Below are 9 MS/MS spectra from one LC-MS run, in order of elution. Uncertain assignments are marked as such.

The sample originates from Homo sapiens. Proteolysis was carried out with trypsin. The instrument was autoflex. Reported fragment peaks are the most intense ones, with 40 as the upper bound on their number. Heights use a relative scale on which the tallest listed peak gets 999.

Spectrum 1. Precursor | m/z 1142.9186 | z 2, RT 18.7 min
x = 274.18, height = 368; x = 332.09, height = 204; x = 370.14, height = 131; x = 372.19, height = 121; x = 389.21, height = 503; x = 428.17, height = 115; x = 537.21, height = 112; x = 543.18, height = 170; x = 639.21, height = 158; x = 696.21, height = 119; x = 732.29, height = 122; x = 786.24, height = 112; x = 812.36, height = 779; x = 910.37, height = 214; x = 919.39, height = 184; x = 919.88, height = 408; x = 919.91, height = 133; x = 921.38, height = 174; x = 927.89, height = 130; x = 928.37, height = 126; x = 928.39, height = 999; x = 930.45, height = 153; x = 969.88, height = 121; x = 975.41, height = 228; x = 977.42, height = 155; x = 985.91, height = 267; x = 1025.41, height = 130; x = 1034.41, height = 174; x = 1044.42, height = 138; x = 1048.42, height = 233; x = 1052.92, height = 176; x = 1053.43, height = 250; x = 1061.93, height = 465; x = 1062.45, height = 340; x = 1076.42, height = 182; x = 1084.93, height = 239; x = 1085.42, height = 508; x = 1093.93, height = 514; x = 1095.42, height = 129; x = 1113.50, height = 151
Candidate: M(+15.99)S(+79.97)DPNMEANSHYGHNDDVR
Probability correct: 0.90
Modifications: oxidation on M1 and phosphorylation on S2
Calculated mass: 2283.8311 Da
Error: -3.7 ppm
Matched intensity: 48%
Fragment annotation: 274.18 = y2 | 332.09 = b3-98 | 372.19 = y3-17 | 389.21 = y3 | 543.18 = b5-98 | 812.36 = y7 | 919.39 = y16-18^2 | 919.88 = y16-17^2 | 928.39 = y16^2 | 975.41 = y8 | 985.91 = y17^2 | 1093.93 = p-98^2

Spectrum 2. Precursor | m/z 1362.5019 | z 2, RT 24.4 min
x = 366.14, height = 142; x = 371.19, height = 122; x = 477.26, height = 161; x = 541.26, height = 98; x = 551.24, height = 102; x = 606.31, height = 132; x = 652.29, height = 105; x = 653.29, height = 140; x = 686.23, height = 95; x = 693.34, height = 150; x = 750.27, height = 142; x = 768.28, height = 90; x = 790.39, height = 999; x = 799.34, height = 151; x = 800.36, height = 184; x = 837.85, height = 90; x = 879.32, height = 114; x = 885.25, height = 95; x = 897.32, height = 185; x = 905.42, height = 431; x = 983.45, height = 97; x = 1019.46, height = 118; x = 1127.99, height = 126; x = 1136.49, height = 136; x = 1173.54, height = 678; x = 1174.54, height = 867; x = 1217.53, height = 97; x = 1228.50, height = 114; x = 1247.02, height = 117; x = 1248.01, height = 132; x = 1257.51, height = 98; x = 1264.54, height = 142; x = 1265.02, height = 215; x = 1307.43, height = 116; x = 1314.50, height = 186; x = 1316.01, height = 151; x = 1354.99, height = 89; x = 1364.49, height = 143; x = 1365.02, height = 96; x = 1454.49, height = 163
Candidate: EQLS(+79.97)ETEGS(+79.97)GEDEPGNDPSETTQK
Probability correct: 0.75
Close rivals: EQLS(+79.97)ET(+79.97)EGSGEDEPGNDPSETTQK [0.05]; EQLSET(+79.97)EGS(+79.97)GEDEPGNDPSETTQK [0.05]
Fragment annotation, taking the likeliest candidate: 371.19 = b3 | 477.26 = y4 | 606.31 = y5 | 693.34 = y6 | 750.27 = b6-18 | 768.28 = b6 | 790.39 = y7 | 799.34 = b7-98 | 879.32 = b7-18 | 897.32 = b7 | 905.42 = y8 | 1019.46 = y9 | 1173.54 = y11 | 1174.54 = y11 M+1

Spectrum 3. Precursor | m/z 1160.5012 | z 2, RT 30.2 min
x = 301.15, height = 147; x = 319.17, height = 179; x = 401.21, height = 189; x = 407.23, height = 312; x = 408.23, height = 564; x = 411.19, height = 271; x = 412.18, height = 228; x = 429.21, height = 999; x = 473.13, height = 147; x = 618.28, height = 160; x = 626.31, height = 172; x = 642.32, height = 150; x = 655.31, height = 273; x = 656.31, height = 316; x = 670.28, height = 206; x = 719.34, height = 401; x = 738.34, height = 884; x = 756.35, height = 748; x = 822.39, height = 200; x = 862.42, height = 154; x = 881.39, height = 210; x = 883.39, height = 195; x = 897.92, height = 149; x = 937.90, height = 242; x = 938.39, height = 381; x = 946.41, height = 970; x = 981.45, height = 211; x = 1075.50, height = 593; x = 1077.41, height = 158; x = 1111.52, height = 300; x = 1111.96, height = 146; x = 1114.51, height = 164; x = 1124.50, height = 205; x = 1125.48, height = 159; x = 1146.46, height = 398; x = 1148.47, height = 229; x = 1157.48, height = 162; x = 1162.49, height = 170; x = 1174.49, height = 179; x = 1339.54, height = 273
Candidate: GQAATPETPQPS(+79.97)PPGGSGSEPYK
Probability correct: 0.90
Modifications: phosphorylation on S12
Calculated mass: 2319.0056 Da
Error: -7.7 ppm
Matched intensity: 58%
Fragment annotation: 407.23 = y3 | 411.19 = b5-18 | 412.18 = b5-17 | 429.21 = b5 | 655.31 = b7 | 670.28 = y13^2 | 738.34 = b8-18 | 756.35 = b8 | 881.39 = y9 | 937.90 = y18-17^2 | 938.39 = y18-17^2 M+1 | 946.41 = y18^2 | 981.45 = b10 | 1075.50 = y11 | 1111.52 = p-98^2 | 1339.54 = y13

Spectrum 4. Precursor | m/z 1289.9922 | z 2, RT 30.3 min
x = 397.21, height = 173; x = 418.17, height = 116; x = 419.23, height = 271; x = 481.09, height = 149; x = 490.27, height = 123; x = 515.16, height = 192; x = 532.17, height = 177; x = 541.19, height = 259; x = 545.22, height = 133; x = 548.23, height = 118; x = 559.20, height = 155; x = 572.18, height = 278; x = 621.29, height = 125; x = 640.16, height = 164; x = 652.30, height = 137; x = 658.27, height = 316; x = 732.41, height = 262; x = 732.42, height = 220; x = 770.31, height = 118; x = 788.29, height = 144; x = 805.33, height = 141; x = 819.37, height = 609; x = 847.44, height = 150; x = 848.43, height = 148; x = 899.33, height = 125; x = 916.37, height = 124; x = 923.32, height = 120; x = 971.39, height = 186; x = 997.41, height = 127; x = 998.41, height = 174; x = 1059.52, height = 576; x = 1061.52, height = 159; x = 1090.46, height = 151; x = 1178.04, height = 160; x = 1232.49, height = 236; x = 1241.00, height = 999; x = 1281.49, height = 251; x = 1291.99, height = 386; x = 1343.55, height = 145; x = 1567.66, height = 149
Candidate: SDTDTGVC(+57.02)SGT(+79.97)DEDPDDKNAPFR
Probability correct: 0.45
Close rivals: S(+79.97)DTDTGVC(+57.02)SGTDEDPDDKNAPFR [0.25]; SDTDTGVC(+57.02)S(+79.97)GTDEDPDDKNAPFR [0.10]; SDT(+79.97)DTGVC(+57.02)SGTDEDPDDKNAPFR [0.05]
Fragment annotation, taking the likeliest candidate: 418.17 = int(TGVC(+57.02)) | 419.23 = y3 | 490.27 = y4 | 559.20 = b6-18 | 652.30 = y11^2 | 658.27 = b7-18 | 732.42 = y6 | 847.44 = y7 | 923.32 = b9 | 1059.52 = y9 | 1241.00 = p-98^2 | 1281.49 = p-17^2

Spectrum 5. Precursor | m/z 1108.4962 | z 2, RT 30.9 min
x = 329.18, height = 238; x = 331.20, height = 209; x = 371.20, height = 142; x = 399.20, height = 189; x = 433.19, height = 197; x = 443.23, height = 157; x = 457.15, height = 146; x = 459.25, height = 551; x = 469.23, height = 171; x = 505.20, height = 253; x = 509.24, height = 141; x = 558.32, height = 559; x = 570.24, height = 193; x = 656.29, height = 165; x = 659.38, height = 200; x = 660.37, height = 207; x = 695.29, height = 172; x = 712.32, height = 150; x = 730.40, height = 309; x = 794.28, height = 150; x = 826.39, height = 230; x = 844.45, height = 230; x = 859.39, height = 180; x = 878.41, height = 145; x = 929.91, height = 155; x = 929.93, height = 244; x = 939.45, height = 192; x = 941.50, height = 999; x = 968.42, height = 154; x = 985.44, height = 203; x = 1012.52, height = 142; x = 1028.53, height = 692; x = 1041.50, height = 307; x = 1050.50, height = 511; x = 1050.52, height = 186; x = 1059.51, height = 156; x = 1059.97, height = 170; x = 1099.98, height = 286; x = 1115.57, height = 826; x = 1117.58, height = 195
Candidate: QISSSS(+79.97)TGC(+57.02)LSSPNATVQSPK
Probability correct: 0.30
Close rivals: QISSSST(+79.97)GC(+57.02)LSSPNATVQSPK [0.25]; QISSS(+79.97)STGC(+57.02)LSSPNATVQSPK [0.20]; QISS(+79.97)SSTGC(+57.02)LSSPNATVQSPK [0.15]
Fragment annotation, taking the likeliest candidate: 329.18 = b3 | 331.20 = y3 | 459.25 = y4 | 558.32 = y5 | 659.38 = y6 | 730.40 = y7 | 844.45 = y8 | 941.50 = y9 | 1028.53 = y10 | 1059.51 = p-98^2 | 1099.98 = p-17^2 | 1115.57 = y11

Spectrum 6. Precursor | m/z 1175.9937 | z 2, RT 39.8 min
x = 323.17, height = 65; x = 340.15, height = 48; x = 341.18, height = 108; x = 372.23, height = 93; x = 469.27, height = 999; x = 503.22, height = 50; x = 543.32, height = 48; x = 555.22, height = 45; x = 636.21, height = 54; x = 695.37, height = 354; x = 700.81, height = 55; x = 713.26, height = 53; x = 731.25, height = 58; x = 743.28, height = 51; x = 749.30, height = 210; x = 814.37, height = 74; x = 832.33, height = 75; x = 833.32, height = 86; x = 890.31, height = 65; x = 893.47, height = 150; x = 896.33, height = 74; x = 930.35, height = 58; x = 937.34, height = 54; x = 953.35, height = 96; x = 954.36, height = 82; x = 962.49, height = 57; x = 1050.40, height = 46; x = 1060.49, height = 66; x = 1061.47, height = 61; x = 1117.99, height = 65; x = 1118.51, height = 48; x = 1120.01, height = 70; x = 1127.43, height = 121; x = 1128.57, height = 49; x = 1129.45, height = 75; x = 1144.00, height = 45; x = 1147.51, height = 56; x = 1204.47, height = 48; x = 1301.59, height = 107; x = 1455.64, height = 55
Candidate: FDLDEEM(+15.99)GPPGSS(+79.97)PTPEPPQK
Probability correct: 0.90
Close rivals: FDLDEEM(+15.99)GPPGS(+79.97)SPTPEPPQK [0.05]
Modifications: oxidation on M7 and phosphorylation on S13
Calculated mass: 2349.9712 Da
Error: +0.7 ppm
Matched intensity: 64%
Fragment annotation, taking the likeliest candidate: 323.17 = int(PPQ) | 372.23 = y3 | 469.27 = y4 | 695.37 = y6 | 749.30 = b6 | 832.33 = b7-64 | 893.47 = y8 | 896.33 = b7 | 953.35 = b8 | 962.49 = y9-98 | 1050.40 = b9 | 1060.49 = y9 | 1129.45 = b10-18 | 1147.51 = y10 | 1204.47 = b11 | 1301.59 = y12 | 1455.64 = y14

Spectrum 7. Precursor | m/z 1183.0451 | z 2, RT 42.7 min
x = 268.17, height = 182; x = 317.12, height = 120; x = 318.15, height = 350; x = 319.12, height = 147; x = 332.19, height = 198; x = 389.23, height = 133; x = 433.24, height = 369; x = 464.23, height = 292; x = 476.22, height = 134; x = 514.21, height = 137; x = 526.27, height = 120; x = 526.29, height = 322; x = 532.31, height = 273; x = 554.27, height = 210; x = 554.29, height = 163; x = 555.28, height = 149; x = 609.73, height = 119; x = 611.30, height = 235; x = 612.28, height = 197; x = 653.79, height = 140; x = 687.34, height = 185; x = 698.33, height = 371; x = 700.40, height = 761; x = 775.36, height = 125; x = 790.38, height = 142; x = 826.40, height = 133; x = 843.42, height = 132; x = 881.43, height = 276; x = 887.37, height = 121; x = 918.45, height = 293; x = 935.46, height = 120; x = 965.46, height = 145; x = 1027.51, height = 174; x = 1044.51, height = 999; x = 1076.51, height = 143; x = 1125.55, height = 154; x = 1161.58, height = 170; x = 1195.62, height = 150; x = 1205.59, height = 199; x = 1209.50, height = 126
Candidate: VSMVHGSS(+79.97)LETLPSC(+57.02)PAVTGQK
Probability correct: 0.45
Close rivals: VSMVHGSSLET(+79.97)LPSC(+57.02)PAVTGQK [0.30]; VSMVHGS(+79.97)SLETLPSC(+57.02)PAVTGQK [0.15]
Fragment annotation, taking the likeliest candidate: 268.17 = int(PAV) | 318.15 = b3 | 332.19 = y3 | 433.24 = y4 | 532.31 = y5 | 554.27 = b5 | 554.29 = int(PAVTGQ) | 611.30 = b6 | 698.33 = b7 | 700.40 = y7 | 1044.51 = y10

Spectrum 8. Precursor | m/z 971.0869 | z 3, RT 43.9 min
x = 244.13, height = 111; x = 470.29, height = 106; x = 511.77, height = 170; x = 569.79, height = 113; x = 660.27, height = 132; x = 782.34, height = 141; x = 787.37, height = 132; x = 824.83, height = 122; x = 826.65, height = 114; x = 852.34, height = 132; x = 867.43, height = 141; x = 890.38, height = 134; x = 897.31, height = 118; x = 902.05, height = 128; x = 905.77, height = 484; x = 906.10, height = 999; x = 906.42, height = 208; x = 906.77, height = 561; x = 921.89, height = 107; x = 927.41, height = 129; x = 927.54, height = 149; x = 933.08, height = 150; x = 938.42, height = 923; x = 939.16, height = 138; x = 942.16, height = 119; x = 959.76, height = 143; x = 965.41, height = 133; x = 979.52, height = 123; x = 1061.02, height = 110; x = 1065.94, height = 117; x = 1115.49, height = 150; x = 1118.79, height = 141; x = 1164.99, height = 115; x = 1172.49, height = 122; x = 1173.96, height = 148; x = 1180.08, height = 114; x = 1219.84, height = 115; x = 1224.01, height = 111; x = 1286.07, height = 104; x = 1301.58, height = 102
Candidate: no confident match

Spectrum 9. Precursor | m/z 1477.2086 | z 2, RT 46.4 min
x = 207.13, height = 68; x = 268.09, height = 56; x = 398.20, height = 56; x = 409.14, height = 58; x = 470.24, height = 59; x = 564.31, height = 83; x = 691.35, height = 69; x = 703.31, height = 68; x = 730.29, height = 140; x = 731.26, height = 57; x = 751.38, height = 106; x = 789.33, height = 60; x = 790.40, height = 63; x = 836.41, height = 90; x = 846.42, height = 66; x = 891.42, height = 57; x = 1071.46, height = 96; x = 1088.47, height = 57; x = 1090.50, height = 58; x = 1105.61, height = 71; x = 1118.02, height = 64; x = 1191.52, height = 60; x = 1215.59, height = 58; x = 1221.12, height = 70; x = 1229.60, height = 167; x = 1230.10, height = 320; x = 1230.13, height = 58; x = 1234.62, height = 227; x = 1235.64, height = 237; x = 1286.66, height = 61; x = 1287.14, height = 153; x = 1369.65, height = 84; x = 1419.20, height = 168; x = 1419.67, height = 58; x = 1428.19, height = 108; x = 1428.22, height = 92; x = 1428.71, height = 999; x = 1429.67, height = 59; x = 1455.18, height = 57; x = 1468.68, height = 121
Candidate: S(+79.97)QSLPHSATVTLGGTSDPSTLSSSALSER
Probability correct: 0.60
Close rivals: SQS(+79.97)LPHSATVTLGGTSDPSTLSSSALSER [0.25]
Fragment annotation, taking the likeliest candidate: 398.20 = b4-98 | 730.29 = b6 | 836.41 = y8 | 891.42 = b9-98 | 1088.47 = b10 | 1229.60 = y25^2 | 1230.10 = y25^2 M+1 | 1234.62 = y12 | 1428.19 = p-98^2 | 1468.68 = p-17^2